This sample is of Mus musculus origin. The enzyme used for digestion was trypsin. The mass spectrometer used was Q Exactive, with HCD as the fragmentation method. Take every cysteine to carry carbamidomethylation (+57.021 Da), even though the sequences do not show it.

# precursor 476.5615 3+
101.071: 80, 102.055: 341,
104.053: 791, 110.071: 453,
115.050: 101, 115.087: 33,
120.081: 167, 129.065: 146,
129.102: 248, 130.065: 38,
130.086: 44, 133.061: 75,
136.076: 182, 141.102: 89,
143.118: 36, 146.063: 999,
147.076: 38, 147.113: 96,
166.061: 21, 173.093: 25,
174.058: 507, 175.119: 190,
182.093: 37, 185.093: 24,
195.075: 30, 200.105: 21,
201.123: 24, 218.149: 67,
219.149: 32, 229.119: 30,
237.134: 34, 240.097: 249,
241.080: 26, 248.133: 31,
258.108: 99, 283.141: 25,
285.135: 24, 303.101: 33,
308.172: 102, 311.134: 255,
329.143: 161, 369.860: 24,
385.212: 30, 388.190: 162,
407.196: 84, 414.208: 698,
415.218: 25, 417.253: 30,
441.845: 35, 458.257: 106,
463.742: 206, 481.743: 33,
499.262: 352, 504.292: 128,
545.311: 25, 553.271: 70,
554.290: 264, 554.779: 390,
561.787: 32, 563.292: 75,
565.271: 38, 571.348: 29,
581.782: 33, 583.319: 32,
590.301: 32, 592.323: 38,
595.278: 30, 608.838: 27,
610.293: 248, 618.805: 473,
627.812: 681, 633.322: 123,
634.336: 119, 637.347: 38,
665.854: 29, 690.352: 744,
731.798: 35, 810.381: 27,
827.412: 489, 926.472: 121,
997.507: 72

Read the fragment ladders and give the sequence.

The neutral mass calculated from the precursor m/z 476.5615 and charge 3+ is 1426.663 Da.

From the C-terminus, the y series, with water plus one proton (19.018) as its origin:
y1 175.119: +156.101 = R
y(n) 417.253: +242.134 = a gap (could be E + L/I, or K + N, in either order)
y(n) 504.292: +87.039 = S
y(n) 690.352: +186.060 = a gap (could be W, or A + D, or E + G, in either order)
y(n) 827.412: +137.060 = H
y(n) 926.472: +99.060 = V
y(n) 997.507: +71.035 = A
Gap between the last y ion and the whole peptide (MH+): 430.16 = a stretch of undetermined residues

In the b series, reading runs from the N-terminus and begins at a proton (1.007):
b1 174.058: +173.051 = M with the terminal +42.01
b2 303.101: +129.043 = E

Between the cleavages of b 303.101 and y 997.507, by the precursor mass: 128.07 = Q

Putting the steps together: [+42.0106]-MEQAVH<186.060>S<242.134>R. This is not a full sequence.

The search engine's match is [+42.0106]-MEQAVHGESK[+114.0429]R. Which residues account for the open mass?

186.060: GE, 186.064 by calculation
242.134: K[+114.0429], 242.138 by calculation
Its calculated mass is 1426.662 Da, and the precursor gives 1426.663.

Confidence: 99%
Ions assigned:
175.119 y1
417.253 y2
504.292 y3
690.352 y5
827.412 y6
414.208 y6^2
926.472 y7
463.742 y7^2
997.507 y8
499.262 y8^2
563.292 y9^2
627.812 y10^2
174.058 b1
303.101 b2
810.381 y6-NH3
554.290 y9-H2O^2
554.779 y9-NH3^2
618.805 y10-H2O^2
146.063 a1
200.105 internal QA
237.134 internal VH
240.097 internal EQ-H2O
258.108 internal EQ
308.172 internal AVH
311.134 internal EQA-H2O
329.143 internal EQA
101.071 immonium Q
102.055 immonium E
104.053 immonium M
110.071 immonium H